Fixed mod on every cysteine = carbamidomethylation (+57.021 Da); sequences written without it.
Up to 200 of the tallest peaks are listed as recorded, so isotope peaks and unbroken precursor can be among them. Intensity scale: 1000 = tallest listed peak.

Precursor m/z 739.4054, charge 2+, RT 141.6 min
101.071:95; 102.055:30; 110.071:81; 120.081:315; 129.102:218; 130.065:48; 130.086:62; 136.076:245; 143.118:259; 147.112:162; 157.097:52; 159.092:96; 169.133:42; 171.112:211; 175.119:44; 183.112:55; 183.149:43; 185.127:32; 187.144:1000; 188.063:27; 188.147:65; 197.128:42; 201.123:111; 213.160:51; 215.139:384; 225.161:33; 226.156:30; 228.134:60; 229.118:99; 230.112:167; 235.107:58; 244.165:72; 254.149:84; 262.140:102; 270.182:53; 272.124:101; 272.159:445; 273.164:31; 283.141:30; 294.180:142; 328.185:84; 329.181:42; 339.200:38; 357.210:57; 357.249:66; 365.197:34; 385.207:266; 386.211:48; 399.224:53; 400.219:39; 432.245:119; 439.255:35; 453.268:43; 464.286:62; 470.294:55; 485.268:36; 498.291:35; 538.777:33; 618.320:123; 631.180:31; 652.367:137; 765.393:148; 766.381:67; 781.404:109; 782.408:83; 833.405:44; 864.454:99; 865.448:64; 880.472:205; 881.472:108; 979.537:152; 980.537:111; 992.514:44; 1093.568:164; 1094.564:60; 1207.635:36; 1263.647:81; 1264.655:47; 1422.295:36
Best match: TLGITQVFWGLDK
Estimated confidence: 0.99
Other contenders: -
Mass error: -1.0 ppm
Bond coverage: 10 of 12
Protein: V-type proton ATPase catalytic subunit A (DASC09_012880, A0AAV5QGJ1)
Cleavage: one end was not made by the enzyme
Stretches of unproven order: T1-L2, G10-L11
Fragment matches: y1 at 147.112, y2 at 262.140, y4 at 432.245, y5 at 618.320, y6 at 765.393, y7 at 864.454, y8 at 992.514, y9 at 1093.568, y11 at 1263.647, b2 at 215.139, b3 at 272.159, y1-H2O at 129.102, y1-NH3 at 130.086, y3-H2O at 357.210, y9-NH3^2 at 538.777, b2-H2O at 197.128, b3-H2O at 254.149, a2 at 187.144, a3 at 244.165, internal LG-CO at 143.118, internal LG at 171.112, internal LD-CO at 201.123, internal QV at 228.134, internal LD at 229.118, internal TQ at 230.112, internal TQV at 329.181, internal GITQ at 400.219, imm(Q) at 101.071, imm(F) at 120.081, imm(W) at 159.092, a2 isotope at 188.147, b3 isotope at 273.164, y9 isotope at 1094.564, y11 isotope at 1264.655

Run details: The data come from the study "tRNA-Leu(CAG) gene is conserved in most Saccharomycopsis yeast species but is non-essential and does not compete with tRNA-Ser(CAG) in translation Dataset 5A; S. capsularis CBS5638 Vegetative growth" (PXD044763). Source organism: Saccharomycopsis capsularis. Conditions of this sample: strain: CBS5638; material: cells; time: 3 days (vegetative growth); medium: YPD agar. Digestion enzyme: trypsin. For these measurements the instrument was Q Exactive and fragmentation was done by HCD.